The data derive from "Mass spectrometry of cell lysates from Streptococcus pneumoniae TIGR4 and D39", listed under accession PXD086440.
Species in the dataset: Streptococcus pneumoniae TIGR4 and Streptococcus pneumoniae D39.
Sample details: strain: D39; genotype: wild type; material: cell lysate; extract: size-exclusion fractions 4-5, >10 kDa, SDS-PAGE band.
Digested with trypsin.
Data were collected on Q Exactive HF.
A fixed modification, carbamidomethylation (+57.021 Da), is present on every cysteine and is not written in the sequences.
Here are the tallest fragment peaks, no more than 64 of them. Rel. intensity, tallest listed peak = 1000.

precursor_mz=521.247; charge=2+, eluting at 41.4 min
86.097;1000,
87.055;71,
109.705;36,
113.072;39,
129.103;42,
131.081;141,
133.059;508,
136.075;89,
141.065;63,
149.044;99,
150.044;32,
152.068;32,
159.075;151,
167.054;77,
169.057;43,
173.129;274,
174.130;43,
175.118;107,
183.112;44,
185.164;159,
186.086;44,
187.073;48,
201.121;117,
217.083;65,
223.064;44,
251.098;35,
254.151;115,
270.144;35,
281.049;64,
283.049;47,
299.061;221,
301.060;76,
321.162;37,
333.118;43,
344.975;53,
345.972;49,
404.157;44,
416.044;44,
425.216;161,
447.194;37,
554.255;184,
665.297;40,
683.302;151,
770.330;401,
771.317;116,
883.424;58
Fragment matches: {"175.118": "y(1)", "425.216": "y(3)", "554.255": "y(4)", "683.302": "y(5)", "770.330": "y(6)", "883.424": "y(7)", "159.075": "b(2)", "321.162": "y(2)-17", "665.297": "y(5)-18", "141.065": "b(2)-18", "254.151": "b(3)-18", "131.081": "a(2)", "173.129": "int. SL-28", "183.112": "int. SL-18", "201.121": "int. SL", "217.083": "int. SE", "86.097": "L/I immonium", "136.075": "Y immonium"}
Top candidate: ASLSEESYR, confident, 99%
Mods: none | Chemical formula: C43H68N12O18 | Calculated monoisotopic mass: 1040.4775 Da | Explained intensity: 59% | Backbone bonds with an ion: 6 of 8 | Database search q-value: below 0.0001 | Organism: Streptococcus pneumoniae | Residues whose order the peaks leave open: A1-S2, S7-Y8